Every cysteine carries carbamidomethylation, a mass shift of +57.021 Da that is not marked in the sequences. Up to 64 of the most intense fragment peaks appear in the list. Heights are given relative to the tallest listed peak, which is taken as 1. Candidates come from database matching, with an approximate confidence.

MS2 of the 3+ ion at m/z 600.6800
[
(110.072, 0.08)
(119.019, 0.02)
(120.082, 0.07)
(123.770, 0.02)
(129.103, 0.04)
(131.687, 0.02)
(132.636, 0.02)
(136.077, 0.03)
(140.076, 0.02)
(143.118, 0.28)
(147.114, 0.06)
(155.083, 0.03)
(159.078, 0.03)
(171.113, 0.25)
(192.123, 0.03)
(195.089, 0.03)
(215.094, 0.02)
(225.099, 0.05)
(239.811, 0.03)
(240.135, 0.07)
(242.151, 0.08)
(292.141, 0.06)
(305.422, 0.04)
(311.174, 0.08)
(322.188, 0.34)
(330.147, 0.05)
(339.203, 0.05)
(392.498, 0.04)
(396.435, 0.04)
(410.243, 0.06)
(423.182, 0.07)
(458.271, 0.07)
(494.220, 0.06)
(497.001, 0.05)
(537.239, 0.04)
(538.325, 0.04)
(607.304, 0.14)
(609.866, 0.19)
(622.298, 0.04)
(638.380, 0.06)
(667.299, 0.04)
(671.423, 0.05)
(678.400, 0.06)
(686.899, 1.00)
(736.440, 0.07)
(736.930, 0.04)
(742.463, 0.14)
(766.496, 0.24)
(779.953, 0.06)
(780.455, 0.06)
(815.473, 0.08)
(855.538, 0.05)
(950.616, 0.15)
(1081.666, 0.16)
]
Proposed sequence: GLASVPGHMALPRPGVIK
Conf.: highly likely, 90%
Runners-up: none
Chemical formula: C81H138N24O20S
Precursor mass error: -3.2 ppm
Intensity explained: 70%
Species: Homo sapiens
Precursor neutral mass: 1799.018 Da
Residues the ladder does not order: G1-L2, A10-L11, P12-I17
Labelled peaks:
imm H	110.072
y1-18	129.103
a2	143.118
y1	147.114
int PG	155.083
int AS	159.078
b2	171.113
int GH	195.089
b3	242.151
int PGH	292.141
b4-18	311.174
b5-18	410.243
int PGHM	423.182
int PGHMA	494.220
int PGHMAL	607.304
y11^2	609.866
y12^2	638.380
y13-17^2	678.400
y13^2	686.899
y14^2	736.440
y7	766.496
y15^2	779.953
y15^2+i	780.455
y16^2	815.473
y9	950.616
y10	1081.666

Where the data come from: The sample comes from Homo sapiens. The spectra were recorded with HCD fragmentation.